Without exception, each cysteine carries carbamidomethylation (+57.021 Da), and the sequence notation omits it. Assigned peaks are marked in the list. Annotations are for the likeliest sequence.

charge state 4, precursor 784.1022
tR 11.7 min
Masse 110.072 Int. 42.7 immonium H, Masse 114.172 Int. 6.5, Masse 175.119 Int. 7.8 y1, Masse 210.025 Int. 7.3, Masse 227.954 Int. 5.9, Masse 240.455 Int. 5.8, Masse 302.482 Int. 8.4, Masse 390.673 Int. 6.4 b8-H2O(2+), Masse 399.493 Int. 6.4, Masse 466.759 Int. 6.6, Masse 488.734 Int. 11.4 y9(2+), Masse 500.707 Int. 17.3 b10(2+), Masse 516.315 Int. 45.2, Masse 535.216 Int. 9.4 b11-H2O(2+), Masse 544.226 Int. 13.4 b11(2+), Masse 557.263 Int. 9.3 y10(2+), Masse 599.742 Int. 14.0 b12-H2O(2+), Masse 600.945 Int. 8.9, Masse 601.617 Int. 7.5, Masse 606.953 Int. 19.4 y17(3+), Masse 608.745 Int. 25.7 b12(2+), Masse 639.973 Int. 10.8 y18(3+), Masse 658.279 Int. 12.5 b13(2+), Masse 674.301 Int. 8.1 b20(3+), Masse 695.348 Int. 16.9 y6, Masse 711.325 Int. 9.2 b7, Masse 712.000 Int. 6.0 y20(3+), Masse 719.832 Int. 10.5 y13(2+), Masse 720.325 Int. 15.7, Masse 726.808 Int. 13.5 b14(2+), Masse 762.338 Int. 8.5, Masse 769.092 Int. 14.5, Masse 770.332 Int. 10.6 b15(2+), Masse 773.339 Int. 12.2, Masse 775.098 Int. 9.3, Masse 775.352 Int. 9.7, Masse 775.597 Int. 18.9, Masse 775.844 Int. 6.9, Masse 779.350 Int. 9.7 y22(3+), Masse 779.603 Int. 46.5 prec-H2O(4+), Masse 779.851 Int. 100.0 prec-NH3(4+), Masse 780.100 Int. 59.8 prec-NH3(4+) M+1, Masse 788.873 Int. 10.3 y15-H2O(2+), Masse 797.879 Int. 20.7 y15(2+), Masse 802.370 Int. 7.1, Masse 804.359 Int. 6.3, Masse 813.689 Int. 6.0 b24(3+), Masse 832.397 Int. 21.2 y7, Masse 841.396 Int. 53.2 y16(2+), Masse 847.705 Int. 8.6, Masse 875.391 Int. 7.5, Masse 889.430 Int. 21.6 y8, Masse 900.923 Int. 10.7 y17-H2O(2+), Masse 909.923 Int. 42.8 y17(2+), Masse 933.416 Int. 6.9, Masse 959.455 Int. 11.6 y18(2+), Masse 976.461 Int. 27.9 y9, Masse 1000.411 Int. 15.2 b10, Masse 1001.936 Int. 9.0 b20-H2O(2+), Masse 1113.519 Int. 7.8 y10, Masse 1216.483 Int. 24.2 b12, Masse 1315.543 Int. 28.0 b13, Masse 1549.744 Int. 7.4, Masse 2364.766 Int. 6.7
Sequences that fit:
1. RGSGHSESSDSEVHSGVSHTHSGHTYGQAR - 0.99
PTMs: none | Backbone bonds with an ion: 15 of 29 | Organism: Homo sapiens | Observed mass: 3132.380 Da | Order taken from the database: R1-E7, S9-D10, G16-V17, S18-T20, T25-A29

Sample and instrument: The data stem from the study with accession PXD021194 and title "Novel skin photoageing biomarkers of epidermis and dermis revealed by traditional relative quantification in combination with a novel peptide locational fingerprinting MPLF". The sample is from Homo sapiens. Sample details: material: skin epidermis. Peptides were generated by digestion with trypsin. The measurements used Q Exactive as the mass spectrometer and HCD for fragmentation.